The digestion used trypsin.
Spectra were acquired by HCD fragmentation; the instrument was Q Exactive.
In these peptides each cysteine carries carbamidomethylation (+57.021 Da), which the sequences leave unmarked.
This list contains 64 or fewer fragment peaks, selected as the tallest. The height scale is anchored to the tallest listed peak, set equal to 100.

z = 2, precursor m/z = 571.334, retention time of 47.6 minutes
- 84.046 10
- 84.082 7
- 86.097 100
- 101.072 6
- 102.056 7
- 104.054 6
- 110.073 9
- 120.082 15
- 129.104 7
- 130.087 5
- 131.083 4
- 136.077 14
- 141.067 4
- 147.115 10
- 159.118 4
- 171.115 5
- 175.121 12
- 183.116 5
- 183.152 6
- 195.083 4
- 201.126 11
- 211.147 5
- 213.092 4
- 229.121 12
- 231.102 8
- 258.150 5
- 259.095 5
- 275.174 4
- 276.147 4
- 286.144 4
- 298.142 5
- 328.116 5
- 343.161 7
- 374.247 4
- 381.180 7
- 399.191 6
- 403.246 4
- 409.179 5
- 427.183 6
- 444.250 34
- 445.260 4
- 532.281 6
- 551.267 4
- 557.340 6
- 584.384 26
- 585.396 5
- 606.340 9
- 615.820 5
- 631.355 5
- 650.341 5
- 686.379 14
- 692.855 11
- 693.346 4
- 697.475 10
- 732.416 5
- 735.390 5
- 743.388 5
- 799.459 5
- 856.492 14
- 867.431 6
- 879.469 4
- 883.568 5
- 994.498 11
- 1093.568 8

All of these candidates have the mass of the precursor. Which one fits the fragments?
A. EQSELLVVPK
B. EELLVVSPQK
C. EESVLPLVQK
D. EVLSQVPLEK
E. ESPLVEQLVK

Answer: C, EESVLPLVQK. Ion types: b and y; matched: 1 for A, 4 for B, 7 for C, 2 for D and 1 for E.

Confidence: near certain, 99%
Assignments: 84.046 E-H2O immonium | 84.082 K-NH3 immonium | 86.097 L/I immonium | 101.072 Q immonium | 102.056 a(1) | 129.104 y(1)-H2O | 130.087 y(1)-NH3 | 147.115 y(1) | 231.102 a(2) | 258.150 y(2)-NH3 | 259.095 b(2) | 275.174 y(2) | 328.116 b(3)-H2O | 374.247 y(3) | 427.183 b(4)-H2O | 584.384 y(5) | 697.475 y(6) | 883.568 y(8)